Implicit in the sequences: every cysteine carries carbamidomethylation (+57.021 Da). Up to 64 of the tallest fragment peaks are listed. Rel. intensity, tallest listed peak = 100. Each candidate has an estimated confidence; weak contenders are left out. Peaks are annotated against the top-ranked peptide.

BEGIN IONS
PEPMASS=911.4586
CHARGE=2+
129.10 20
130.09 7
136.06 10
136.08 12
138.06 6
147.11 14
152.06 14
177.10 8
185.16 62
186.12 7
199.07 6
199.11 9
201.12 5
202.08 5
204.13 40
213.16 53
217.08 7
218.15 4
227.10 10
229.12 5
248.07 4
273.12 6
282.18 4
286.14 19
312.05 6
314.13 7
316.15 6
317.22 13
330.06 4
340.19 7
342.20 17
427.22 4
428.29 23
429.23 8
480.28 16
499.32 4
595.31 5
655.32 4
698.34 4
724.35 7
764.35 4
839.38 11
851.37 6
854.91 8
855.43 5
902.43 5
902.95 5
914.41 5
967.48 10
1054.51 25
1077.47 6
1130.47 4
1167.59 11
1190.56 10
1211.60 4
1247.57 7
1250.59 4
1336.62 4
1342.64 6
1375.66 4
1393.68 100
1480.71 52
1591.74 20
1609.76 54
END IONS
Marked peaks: y_1 (147.11), y_2 (204.13), y_3 (317.22), y_4 (480.28), y_5 (595.31), y_6 (724.35), y_7 (839.38), y_8 (967.48), y_9 (1054.51), y_10 (1167.59), y_12 (1393.68), y_13 (1480.71), y_14 (1609.76), y_15^2+ (854.91), b_2 (213.16), b_3 (342.20), b_4 (429.23), b_6 (655.32), b_12 (1342.64), y_1-H2O (129.10), y_1-NH3 (130.09), y_2-H2O (186.12), y_12-H2O (1375.66), y_14-H2O (1591.74), a_2 (185.16), parent-NH3^2+ (902.95), int(ES-H2O) (199.07), int(PE-CO) (199.11), int(LS) (201.12), int(ES) (217.08), int(PE) (227.10), int(VE) (229.12), int(ESP) (314.13), int(VES) (316.15), int(PEL) (340.19), int(SPEL) (427.22), imm(Y) (136.08)
Candidate: IVESPELSKDEDYLGK
Confidence: near certain
PTMs: none; Calculated monoisotopic mass: 1820.9044 Da; Precursor mass error: -0.9 ppm; Bond coverage: 14 of 15; Protein match: SEC23-interacting protein (Sec23ip, G3X928); Organism: Mus musculus

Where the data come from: This one is from Mus musculus. Sample details: strain: NOD; material: pancreatic islets. Protein digestion was performed with trypsin. Instrument | timsTOF. Fragment m/z values are singly charged equivalents where a charge could be assigned, and as recorded otherwise.